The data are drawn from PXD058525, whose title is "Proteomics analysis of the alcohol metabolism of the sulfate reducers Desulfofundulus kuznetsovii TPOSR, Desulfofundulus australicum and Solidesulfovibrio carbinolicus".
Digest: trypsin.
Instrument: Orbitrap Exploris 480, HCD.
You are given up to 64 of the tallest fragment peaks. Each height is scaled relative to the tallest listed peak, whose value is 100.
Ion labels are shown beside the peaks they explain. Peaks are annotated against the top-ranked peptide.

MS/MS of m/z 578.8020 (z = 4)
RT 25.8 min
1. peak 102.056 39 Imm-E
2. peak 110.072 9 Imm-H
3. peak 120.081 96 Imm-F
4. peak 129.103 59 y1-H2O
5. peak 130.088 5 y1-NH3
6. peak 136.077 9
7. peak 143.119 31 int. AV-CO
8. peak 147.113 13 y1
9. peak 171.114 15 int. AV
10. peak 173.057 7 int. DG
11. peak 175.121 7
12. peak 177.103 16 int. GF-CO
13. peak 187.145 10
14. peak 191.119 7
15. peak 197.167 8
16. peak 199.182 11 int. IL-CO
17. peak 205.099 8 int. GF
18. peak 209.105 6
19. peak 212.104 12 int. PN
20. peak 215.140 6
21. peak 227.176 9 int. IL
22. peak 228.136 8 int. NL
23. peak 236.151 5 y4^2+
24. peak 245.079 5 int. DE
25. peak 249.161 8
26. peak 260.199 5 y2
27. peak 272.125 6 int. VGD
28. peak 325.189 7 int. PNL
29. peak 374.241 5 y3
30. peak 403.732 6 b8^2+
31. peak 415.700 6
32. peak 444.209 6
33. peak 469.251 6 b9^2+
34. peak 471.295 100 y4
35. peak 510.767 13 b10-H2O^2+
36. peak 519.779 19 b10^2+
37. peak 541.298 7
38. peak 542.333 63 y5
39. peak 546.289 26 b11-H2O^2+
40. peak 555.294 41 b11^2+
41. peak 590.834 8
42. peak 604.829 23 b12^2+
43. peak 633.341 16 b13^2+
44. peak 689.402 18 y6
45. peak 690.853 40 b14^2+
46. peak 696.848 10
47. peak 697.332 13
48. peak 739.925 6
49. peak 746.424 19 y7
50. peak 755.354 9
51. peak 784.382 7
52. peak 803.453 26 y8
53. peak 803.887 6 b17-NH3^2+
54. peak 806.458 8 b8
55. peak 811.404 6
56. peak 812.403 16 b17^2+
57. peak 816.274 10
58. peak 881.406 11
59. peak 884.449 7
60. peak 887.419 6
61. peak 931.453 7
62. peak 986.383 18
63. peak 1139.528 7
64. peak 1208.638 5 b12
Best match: KILAADGHMTAVGDEGGFAPNLK
Chance of being right: 0.99
Also possible: none found
Modified residues: none | Chemical formula: C101H162N28O32S | Precursor mass error: +6.8 ppm | Cleavages seen: 15 of 22 | Precursor neutral mass: 2311.179 Da